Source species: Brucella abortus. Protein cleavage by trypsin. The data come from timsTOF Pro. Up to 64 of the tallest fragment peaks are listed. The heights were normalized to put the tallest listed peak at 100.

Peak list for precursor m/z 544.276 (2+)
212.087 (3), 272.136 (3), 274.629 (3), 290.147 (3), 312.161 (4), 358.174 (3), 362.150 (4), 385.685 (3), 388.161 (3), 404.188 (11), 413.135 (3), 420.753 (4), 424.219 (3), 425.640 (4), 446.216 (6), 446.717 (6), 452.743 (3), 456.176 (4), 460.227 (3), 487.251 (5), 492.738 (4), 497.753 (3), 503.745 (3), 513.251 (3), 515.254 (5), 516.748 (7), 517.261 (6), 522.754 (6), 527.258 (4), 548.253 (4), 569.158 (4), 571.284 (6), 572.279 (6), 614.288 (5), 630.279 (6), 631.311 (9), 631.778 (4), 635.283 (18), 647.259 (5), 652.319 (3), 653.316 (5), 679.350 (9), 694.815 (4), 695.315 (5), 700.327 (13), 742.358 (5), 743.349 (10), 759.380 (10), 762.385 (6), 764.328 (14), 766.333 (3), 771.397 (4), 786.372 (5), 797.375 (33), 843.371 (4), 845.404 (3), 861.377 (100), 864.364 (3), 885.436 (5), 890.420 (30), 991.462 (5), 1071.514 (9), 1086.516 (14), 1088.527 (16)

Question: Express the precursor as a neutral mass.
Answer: M = (m/z − 1.00728) × 2 = 1086.537 Da.

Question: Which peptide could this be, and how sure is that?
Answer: {"LLPESPM(ox)ER": "99%"}

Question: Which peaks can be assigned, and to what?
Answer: 274.63 [y4^2], 548.25 [y4], 571.28 [y5-CH4SO], 635.28 [y5], 700.33 [y6-CH4SO], 764.33 [y6], 797.38 [y7-CH4SO], 843.37 [y7-H2O], 861.38 [y7]

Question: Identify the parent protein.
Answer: Glutathione S-transferase family protein (BruAb2_0984, Q576S1), residues 84 to 92.

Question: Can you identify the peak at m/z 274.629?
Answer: Ion y4^2 is the peak at m/z 274.629: the last 4 residues (PMER), charge 2+.

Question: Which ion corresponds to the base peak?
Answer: The peak at m/z 861.377 is assigned to y7, which represents the last 7 residues (PESPMER), charge 1+.

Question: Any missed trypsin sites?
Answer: Zero missed sites.